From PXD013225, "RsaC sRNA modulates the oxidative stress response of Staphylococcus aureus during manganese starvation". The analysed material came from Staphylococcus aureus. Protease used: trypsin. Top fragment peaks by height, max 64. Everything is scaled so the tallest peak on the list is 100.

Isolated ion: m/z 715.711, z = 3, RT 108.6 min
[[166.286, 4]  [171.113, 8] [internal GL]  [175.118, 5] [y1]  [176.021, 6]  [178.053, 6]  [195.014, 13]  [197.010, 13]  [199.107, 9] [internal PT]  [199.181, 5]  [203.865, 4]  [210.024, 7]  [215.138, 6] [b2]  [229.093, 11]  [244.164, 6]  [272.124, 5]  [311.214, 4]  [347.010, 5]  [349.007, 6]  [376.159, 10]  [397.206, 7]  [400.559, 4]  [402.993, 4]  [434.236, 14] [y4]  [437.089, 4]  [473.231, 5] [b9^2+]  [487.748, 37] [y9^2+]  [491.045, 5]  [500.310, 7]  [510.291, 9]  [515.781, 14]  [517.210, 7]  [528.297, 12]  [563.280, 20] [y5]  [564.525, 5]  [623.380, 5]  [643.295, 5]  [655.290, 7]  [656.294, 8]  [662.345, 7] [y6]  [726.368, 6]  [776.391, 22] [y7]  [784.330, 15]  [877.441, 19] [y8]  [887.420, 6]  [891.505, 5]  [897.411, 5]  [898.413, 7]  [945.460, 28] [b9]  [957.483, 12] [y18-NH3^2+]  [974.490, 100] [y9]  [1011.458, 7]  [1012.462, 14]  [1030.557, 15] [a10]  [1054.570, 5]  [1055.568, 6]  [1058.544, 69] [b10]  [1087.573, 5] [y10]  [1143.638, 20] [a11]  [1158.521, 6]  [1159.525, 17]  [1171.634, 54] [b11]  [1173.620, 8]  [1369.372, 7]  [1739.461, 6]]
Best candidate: ITLDRSDSGLLPTNVEGTTR
Assignment confidence: secure, 99%
Next best: n/a
PTMs: none
Explained intensity: 58%
Bonds covered: 10 of 19
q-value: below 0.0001